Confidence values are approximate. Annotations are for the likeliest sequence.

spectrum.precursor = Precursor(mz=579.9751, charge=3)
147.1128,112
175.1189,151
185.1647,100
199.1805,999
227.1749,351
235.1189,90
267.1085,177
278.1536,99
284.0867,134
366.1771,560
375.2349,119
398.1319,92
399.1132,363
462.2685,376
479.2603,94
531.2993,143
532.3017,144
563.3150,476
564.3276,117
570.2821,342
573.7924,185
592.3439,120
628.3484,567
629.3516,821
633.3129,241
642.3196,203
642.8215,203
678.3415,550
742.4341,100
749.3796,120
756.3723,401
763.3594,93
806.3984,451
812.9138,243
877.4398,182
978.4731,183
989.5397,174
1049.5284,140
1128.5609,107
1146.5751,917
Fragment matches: 175.1189 y1; 199.1805 a2; 227.1749 b2; 235.1189 int. HP; 267.1085 int. EH; 366.1771 int. VEH; 375.2349 y3; 462.2685 y4; 479.2603 int. LVEH; 563.3150 y5; 573.7924 y12^2; 592.3439 b5; 633.3129 y13-18^2; 642.3196 y13^2; 642.8215 y13^2+i; 678.3415 y6; 749.3796 y7; 756.3723 y15^2; 806.3984 y8; 812.9138 y16^2; 877.4398 y9; 978.4731 y10; 989.5397 b10; 1049.5284 y11; 1128.5609 y12-18; 1146.5751 y12
Peptide matches: {"LLVEHPATAGADTSSLR": "99%"}
PTMs: none; Elemental formula: C74H124N22O26; Calculated monoisotopic mass: 1736.9057 Da; Intensity explained: 71%; Backbone bonds with an ion: 14 of 16; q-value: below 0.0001; Source protein: AMP-dependent synthetase and ligase (Pden_4820, A1BBI7); Residues whose order the peaks leave open: V3-E4, S15-L16

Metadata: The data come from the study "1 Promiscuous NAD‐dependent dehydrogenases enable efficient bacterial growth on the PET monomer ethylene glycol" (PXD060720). The specimen is from Paracoccus denitrificans SD1. Cell pellets lysed in detergent with heat and sonication, reduced (TCEP), alkylated (iodoacetamide), SP3 cleanup and tryptic digest, C18 desalting; nanoLC C18 reversed-phase, Orbitrap, data-independent acquisition. The sample: material: cells. The peptides come from proteins digested with trypsin. Instrument: Orbitrap Exploris 480; fragmentation: HCD.